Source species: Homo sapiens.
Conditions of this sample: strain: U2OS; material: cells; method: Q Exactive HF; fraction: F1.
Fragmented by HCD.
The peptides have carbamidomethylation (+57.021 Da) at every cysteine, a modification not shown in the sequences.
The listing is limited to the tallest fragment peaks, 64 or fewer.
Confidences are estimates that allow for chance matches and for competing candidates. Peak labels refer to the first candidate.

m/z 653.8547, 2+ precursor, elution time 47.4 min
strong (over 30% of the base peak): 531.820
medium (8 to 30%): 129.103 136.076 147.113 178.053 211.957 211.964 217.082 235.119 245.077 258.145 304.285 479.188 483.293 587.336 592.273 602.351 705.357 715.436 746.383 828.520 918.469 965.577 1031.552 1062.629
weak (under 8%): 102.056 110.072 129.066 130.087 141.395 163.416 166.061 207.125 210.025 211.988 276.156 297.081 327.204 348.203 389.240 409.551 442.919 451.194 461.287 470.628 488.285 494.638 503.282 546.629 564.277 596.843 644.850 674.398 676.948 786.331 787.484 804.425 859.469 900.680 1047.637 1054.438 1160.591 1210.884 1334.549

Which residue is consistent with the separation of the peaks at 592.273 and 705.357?
Gap 113.084: leucine or isoleucine (L/I), residue mass 113.084.

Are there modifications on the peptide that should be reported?
No, none to report.

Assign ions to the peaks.
147.113 = y1 +K; 276.156 = y2 +E; 389.240 = y3 +I; 503.282 = y4 +N; 602.351 = y5 +V; 715.436 = y6 +L; 828.520 = y7 +L; 965.577 = y8 +H; 483.293 = y8++; 1062.629 = y9 +P; 531.820 = y9++; 245.077 = b2 +DE; 479.188 = b4 +PH; 592.273 = b5 +L; 705.357 = b6 +L; 804.425 = b7 +V; 918.469 = b8 +N; 1031.552 = b9 +I; 1160.591 = b10 +E; 129.103 = y1-H2O; 130.087 = y1-NH3; 258.145 = y2-H2O; 587.336 = y10-H2O++; 217.082 = a2; 451.194 = a4; 564.277 = a5; 644.850 = prec-H2O++; 207.125 = internal PH-CO; 235.119 = internal PH; 327.204 = internal LVN; 348.203 = internal PHL; 461.287 = internal PHLL; 674.398 = internal PHLLVN; 102.056 = imm E; 110.072 = imm H

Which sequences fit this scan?
DEPHLLVNIEK
Confidence: 99%

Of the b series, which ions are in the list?
b2, b4, b5, b6, b7, b8, b9 and b10.

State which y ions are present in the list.
y1, y2, y3, y4, y5, y6, y7, y8 and y9.